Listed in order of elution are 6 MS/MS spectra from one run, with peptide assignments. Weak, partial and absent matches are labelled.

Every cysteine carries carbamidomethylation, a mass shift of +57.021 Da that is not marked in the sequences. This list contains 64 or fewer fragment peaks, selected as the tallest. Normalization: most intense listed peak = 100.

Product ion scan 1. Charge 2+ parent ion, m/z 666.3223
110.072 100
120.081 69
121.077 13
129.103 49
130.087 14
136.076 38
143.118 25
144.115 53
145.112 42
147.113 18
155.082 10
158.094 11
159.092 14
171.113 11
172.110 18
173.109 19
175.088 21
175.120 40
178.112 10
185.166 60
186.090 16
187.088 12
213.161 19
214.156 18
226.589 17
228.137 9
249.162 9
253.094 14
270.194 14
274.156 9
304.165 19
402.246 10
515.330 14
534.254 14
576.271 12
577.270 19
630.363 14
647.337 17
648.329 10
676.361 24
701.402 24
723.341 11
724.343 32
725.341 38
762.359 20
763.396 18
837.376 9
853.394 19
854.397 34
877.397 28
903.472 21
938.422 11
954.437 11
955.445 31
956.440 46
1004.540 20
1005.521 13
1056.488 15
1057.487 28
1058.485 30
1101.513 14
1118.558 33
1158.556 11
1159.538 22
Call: no peptide assigned
Neutral mass: 1330.630 Da

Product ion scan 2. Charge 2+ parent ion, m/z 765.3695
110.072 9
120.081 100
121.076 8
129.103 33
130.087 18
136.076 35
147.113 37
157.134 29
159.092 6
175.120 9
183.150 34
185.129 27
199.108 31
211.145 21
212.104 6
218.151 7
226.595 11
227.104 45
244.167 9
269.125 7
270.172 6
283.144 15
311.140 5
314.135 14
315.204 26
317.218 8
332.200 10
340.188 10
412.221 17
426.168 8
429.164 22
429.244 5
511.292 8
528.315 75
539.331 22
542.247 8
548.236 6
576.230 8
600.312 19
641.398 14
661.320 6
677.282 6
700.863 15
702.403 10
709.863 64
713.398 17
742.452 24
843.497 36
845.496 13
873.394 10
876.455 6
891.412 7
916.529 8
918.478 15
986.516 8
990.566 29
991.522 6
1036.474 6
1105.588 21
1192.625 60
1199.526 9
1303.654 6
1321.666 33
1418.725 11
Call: unassigned
Neutral mass: 1528.724 Da

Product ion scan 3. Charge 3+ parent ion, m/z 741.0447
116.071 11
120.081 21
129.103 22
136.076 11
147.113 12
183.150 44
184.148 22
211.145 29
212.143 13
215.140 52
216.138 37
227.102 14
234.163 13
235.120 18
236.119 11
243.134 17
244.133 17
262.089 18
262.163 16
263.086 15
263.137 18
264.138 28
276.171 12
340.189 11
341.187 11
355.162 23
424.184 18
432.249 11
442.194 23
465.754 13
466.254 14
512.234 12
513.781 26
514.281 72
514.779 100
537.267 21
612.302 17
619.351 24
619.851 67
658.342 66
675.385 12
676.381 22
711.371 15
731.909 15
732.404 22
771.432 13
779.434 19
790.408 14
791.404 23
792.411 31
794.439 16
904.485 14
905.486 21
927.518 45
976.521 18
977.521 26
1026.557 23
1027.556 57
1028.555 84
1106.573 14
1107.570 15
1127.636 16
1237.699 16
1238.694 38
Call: unidentified
Neutral mass: 2220.112 Da

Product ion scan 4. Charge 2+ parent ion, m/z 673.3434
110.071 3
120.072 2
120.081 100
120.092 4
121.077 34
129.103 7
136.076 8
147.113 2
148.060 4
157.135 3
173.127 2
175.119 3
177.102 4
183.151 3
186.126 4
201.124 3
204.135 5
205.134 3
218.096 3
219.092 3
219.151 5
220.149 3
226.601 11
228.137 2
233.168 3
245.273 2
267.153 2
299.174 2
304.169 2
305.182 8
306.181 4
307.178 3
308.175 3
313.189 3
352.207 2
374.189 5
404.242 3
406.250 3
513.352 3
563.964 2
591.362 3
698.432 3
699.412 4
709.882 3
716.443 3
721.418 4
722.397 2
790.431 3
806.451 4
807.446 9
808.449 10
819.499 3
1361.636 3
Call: unassigned
Neutral mass: 1344.672 Da

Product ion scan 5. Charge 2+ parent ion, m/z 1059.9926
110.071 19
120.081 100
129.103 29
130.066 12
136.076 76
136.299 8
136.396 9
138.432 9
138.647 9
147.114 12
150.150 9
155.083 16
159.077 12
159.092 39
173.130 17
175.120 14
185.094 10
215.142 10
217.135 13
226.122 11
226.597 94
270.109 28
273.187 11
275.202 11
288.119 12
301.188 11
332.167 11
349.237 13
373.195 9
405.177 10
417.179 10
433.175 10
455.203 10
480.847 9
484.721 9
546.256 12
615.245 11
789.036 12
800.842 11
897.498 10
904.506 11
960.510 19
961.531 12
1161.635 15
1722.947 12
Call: unidentified
Neutral mass: 2117.971 Da

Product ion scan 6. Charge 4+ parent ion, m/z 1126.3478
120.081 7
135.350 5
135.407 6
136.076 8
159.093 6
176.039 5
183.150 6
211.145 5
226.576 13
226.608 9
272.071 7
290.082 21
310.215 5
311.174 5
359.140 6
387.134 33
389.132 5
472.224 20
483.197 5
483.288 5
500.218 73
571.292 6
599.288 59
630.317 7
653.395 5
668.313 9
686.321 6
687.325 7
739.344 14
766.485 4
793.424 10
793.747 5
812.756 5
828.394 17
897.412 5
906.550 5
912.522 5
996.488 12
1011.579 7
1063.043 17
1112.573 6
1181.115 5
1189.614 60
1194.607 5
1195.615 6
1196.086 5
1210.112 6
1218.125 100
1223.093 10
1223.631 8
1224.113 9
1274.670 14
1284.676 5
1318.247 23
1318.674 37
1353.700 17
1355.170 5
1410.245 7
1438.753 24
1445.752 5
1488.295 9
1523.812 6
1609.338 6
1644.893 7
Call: no reliable match
Neutral mass: 4501.362 Da

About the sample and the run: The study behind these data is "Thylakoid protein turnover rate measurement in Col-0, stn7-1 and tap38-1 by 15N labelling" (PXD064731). Organism(s): Arabidopsis thaliana. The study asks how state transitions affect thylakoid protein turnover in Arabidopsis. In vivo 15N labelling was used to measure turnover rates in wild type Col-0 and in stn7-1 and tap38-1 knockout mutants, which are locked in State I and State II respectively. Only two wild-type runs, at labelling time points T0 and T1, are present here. Sample conditions: strain: Col-0; genotype: wild type; treatment: 15N metabolic labelling. Digestion of the proteins employed trypsin. Fragmentation by HCD; spectra measured on Orbitrap Exploris 240.